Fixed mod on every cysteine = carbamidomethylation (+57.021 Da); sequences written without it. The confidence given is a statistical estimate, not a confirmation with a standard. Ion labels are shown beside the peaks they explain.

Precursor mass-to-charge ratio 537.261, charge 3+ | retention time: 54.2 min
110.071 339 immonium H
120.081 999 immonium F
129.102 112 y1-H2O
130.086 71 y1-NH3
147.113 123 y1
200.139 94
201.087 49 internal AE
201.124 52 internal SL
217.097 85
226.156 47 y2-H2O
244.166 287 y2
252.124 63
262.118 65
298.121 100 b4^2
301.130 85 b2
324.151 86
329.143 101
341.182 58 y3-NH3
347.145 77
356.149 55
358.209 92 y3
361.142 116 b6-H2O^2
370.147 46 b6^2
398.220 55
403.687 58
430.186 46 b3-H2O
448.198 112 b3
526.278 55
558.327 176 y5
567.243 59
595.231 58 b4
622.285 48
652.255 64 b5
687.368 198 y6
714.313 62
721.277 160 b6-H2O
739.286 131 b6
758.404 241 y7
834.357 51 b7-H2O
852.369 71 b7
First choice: HYFM(ox)GSLAESLNPK - confident, 99%
Modifications: oxidation on M4
Elemental formula: C72H108N18O22S
Calculated monoisotopic mass: 1608.7606 Da
Explained intensity: 80%
Bonds covered: 11 of 13
Protein match: Chromosome segregation protein ParM (GQ588_07230, A0A857DGK6)
Position in protein: 76-89
Protein's organism: Dehalobacter restrictus
Neutral mass: 1608.761 Da

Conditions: The sample was prepared from Dehalobacter restrictus. Proteins were proteolysed with trypsin. These are HCD spectra acquired on Orbitrap Exploris 480.